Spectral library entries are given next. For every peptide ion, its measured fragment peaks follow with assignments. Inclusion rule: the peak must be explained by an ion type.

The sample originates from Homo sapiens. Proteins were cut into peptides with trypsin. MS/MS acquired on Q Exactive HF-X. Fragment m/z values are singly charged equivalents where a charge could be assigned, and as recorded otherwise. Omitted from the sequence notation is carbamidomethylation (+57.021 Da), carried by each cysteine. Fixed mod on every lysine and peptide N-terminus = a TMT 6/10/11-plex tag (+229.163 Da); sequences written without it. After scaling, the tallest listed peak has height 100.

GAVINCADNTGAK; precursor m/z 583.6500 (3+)
[133.043,41] immonium C(cam)
[230.170,100] cleaved tag
[358.229,19] b2
[376.276,90] y1
[429.302,11] a3
[447.312,17] y2
[457.297,77] b3
[504.334,51] y3
[542.387,5] a4
[570.382,49] b4
[605.382,12] y4
[684.424,31] b5
[702.400,6] y5-NH3
[719.424,7] y5
[834.453,7] y6
[844.454,8] b6
[1030.517,5] b8
Probability correct: 0.99

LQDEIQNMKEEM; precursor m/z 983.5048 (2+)
[101.071,2] immonium Q
[230.170,100] cleaved tag
[315.260,20] a1
[343.254,30] b1
[373.136,2] internal QDE
[443.318,4] a2
[471.313,14] b2
[586.340,41] b3
[687.389,7] a4
[715.383,26] b4
[765.402,11] y4
[800.473,4] a5
[828.466,14] b5
[896.442,8] y5
[928.534,2] a6
[956.526,11] b6
[975.001,4] precursor-NH3++
[1010.485,9] y6
[1042.571,2] a7
[1070.569,11] b7
[1121.520,3] y7-NH3
[1138.543,8] y7
[1173.612,2] a8
[1201.611,6] b8
[1251.629,5] y8
[1380.670,8] y9
[1495.697,4] y10
[1530.873,4] a9
[1558.868,9] b9
[1606.732,3] y11-NH3
[1623.754,5] y11
[1687.911,9] b10
[1788.958,5] a11
[1816.951,11] b11
[1966.005,61] precursor
Probability correct: 0.99

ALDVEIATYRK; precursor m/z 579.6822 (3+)
[102.055,5] immonium E
[136.076,12] immonium Y
[230.170,100] cleaved tag
[273.212,4] a1
[301.207,7] b1
[376.276,37] y1
[414.291,4] b2
[515.351,4] y2-NH3
[529.318,17] b3
[628.387,18] b4
[678.413,4] y3-NH3
[757.430,22] b5
[779.461,5] y4-NH3
[850.500,5] y5-NH3
[980.610,13] y6
[1091.636,5] y7-H2O
[1208.719,12] y8
[1323.748,6] y9
[1436.832,5] y10
[1737.031,69] precursor
Probability correct: 0.99